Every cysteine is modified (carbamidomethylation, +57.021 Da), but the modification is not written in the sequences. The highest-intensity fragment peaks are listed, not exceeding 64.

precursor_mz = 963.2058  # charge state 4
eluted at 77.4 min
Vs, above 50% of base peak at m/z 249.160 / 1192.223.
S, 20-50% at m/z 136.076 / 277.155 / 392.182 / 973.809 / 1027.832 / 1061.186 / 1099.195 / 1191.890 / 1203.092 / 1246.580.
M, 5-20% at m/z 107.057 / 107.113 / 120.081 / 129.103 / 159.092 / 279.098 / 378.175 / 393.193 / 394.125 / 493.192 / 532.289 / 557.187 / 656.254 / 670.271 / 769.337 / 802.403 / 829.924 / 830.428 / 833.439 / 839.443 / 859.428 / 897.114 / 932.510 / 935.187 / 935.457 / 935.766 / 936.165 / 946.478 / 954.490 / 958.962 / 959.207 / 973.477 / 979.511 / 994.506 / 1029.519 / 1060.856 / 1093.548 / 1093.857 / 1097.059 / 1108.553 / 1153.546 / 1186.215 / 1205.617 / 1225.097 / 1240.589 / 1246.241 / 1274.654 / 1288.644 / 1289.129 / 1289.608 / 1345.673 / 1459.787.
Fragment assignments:
  120.081 immonium F
  136.076 immonium Y
  249.160 a2
  277.155 b2
  279.098 internal YD
  392.182 b3
  394.125 internal DYD
  493.192 internal DYDV
  532.289 y4
  557.187 internal YDYD
  670.271 b5
  769.337 b6
  802.403 y22(3+)
  859.428 y24(3+)
  897.114 y25(3+)
  935.457 y26(3+)
  958.962 p-NH3(4+)
  959.207 p-NH3(4+)+i
  973.477 y27(3+)
  973.809 y27(3+)+i
  1027.832 y28(3+)
  1060.856 y29(3+)
  1061.186 y29(3+)+i
  1097.059 y20(2+)
  1099.195 y30(3+)
  1153.546 y31(3+)
  1191.890 y32(3+)
  1192.223 y32(3+)+i
  1203.092 y22(2+)
  1246.241 y33(3+)
  1246.580 y33(3+)+i
  1288.644 y24(2+)
Peptide matches:
#1 IYDYDVYNDLGNPDHGENFARPILGGSSTHPYPR (90%)
PTMs: none
Molecular formula: C172H245N47O55
Calculated mass: 3848.7819 Da
Precursor mass error: +3.2 ppm
Backbone bonds with an ion: 13 of 33
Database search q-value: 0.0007
Residues the ladder does not order: G11-N12, P13-D14, H15-H30, P31-R34
Likely interfering peptide: FTFAGKDNIVSSLDNVAK (2+, m/z 963.51): y8 833.439, y9 932.510, b9 994.506, y12 1274.654, y14 1459.787

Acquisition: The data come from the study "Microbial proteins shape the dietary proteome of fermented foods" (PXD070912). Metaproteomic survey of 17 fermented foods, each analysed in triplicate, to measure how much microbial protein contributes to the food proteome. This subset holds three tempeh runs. The sample: material: tempeh; extract: SDS lysate, S-Trap tryptic peptides. Proteolytic enzyme: trypsin. The instrument was Orbitrap Exploris 480, and the fragmentation method was HCD.